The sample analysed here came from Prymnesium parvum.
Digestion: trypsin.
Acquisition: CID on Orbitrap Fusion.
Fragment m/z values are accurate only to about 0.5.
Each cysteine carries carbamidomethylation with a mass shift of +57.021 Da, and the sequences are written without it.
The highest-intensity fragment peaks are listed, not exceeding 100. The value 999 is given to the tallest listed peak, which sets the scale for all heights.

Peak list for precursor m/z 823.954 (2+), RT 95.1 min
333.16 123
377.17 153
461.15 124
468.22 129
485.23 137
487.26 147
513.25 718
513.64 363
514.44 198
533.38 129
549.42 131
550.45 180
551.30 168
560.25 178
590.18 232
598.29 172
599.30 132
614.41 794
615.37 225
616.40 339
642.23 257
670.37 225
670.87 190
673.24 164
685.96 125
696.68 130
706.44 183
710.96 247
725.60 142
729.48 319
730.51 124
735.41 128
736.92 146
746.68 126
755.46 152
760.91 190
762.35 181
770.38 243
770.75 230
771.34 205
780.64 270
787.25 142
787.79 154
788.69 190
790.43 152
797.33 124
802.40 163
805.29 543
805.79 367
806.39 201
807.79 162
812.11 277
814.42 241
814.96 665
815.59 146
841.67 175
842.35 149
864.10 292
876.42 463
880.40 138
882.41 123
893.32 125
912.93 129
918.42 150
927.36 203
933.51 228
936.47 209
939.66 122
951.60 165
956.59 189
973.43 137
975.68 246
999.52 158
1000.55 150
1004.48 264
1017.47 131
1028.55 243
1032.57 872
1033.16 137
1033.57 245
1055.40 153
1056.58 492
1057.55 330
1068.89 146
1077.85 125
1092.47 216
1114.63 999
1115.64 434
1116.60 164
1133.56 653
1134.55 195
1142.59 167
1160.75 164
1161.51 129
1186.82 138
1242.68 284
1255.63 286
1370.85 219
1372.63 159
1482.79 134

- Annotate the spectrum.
  487.26 (y4) | 616.40 (y5 +E) | 729.48 (y6 +I) | 956.59 (y8 +QV) | 1114.63 (y10 +GT) | 1242.68 (y11 +Q) | 1370.85 (y13 +GA) | 685.96 (y13^2+) | 533.38 (b5) | 590.18 (b6 +G) | 918.42 (b9 +TQV) | 802.40 (b8-17) | 1142.59 (b11-18) | 1255.63 (b12-18) | 1482.79 (b14-18) | 377.17 (a4) | 814.96 (precursor-18^2+) | 730.51 (y6 13C) | 1115.64 (y10 13C)

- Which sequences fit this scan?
  #1 LYGAQGTQVIELLNK (secure, 99%)

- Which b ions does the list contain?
  b5, b6 and b9.

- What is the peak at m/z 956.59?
  The identity of the m/z 956.59 peak is y8: the last 8 residues (QVIELLNK), charge 1+.

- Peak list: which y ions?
  y4, y5, y6, y8, y10, y11 and y13.

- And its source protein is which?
  Histone deacetylase interacting domain-containing protein (AB1Y20_019359, A0AB34JSG0), residues 662 to 676.